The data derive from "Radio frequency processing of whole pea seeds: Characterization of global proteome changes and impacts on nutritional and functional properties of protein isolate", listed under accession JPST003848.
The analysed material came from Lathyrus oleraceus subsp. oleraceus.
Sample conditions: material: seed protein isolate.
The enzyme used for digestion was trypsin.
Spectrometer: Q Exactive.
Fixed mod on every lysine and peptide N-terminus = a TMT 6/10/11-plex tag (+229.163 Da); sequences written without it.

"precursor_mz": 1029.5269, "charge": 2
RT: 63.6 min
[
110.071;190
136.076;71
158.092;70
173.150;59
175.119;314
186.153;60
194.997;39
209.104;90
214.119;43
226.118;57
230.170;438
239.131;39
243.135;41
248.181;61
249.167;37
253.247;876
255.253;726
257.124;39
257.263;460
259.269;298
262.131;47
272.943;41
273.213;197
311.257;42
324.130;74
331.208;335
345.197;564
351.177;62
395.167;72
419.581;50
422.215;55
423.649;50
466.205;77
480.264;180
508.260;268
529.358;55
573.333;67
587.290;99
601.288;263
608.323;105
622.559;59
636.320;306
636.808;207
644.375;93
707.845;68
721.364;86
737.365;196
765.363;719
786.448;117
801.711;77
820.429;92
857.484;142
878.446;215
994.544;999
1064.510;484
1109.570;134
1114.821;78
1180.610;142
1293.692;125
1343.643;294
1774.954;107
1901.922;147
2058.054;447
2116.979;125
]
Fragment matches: y(1) (175.119) | y(3) (331.208) | y(5) (573.333) | y(6) (644.375) | y(8) (786.448) | y(9) (857.484) | y(10) (994.544) | y(11) (1109.570) | y(12) (1180.610) | y(13) (1293.692) | b(1) (345.197) | b(2) (508.260) | b(3) (636.320) | b(4) (765.363) | b(5) (878.446) | b(7) (1064.510) | b(8)^2 (601.288) | b(9)^2 (636.808) | b(10) (1343.643) | b(11)^2 (707.845) | y(1)-17 (158.092) | a(2) (480.264) | a(3) (608.323) | a(4) (737.365) | precursor (2058.054) | internal HA (209.104) | internal AAA (214.119) | internal EI (243.135) | internal ADH (324.130) | internal HAAA (351.177) | internal ADHA (395.167) | immonium H (110.071) | immonium Y (136.076) | tag ion (230.170)
Sequence: DYQEIADHAAAALEGVR (prob. 99%)
Mods: only the fixed ones; Elemental formula: C86[13C]4H141N24[15N]O30; Precursor error: +0.6 ppm; Share of listed intensity explained: 65%; Cleavages seen: 14 of 16; Protein: Poly [ADP-ribose] polymerase (KIW84_074439, A0A9D4VTX5); Taxon: Pisum sativum; Precursor neutral mass: 2057.039 Da